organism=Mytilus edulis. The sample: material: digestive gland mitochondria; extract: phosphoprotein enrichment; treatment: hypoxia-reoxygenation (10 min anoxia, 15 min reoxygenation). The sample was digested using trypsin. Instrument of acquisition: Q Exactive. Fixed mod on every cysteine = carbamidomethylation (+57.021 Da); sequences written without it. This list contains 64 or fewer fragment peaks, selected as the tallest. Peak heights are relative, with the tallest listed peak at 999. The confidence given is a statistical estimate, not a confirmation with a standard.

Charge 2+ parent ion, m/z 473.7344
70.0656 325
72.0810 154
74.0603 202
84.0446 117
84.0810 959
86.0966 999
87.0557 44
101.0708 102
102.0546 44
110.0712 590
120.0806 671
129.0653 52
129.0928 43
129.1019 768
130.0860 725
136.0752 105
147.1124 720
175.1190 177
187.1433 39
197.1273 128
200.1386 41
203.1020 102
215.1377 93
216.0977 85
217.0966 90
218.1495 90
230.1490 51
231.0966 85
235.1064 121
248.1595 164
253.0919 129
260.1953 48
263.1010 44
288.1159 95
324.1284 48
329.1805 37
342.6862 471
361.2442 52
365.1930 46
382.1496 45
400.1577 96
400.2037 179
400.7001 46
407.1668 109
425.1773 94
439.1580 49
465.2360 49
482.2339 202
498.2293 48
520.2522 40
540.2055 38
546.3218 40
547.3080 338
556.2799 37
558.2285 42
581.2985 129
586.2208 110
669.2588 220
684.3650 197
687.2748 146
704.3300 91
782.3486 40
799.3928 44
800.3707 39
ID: FDHGETIK (very high)
Mods: none; Backbone bonds with an ion: 6 of 7; Protein: SLC8A (MEDL_51639, A0A8S3U1S0); Organism: Mytilus edulis; Observed mass: 945.454 Da; Order taken from the database: G4-E5
Ion assignments: 74.0603 -> imm T | 84.0446 -> imm E-18 | 84.0810 -> imm K-17 | 86.0966 -> imm L/I | 102.0546 -> imm E | 110.0712 -> imm H | 120.0806 -> imm F | 129.1019 -> y1-18 | 130.0860 -> y1-17 | 147.1124 -> y1 | 187.1433 -> int. TI-28 | 197.1273 -> int. TI-18 | 203.1020 -> int. ET-28 | 215.1377 -> int. TI | 231.0966 -> int. ET | 235.1064 -> a2 | 253.0919 -> int. DH | 260.1953 -> y2 | 263.1010 -> b2 | 288.1159 -> int. GET | 324.1284 -> int. HGE | 342.6862 -> y6(2+) | 361.2442 -> y3 | 382.1496 -> b3-18 | 400.1577 -> b3 | 400.2037 -> y7(2+) | 425.1773 -> int. HGET | 439.1580 -> int. DHGE | 547.3080 -> y5 | 558.2285 -> a5 | 586.2208 -> b5 | 669.2588 -> b6-18 | 684.3650 -> y6 | 687.2748 -> b6 | 782.3486 -> b7-18 | 799.3928 -> y7 | 800.3707 -> b7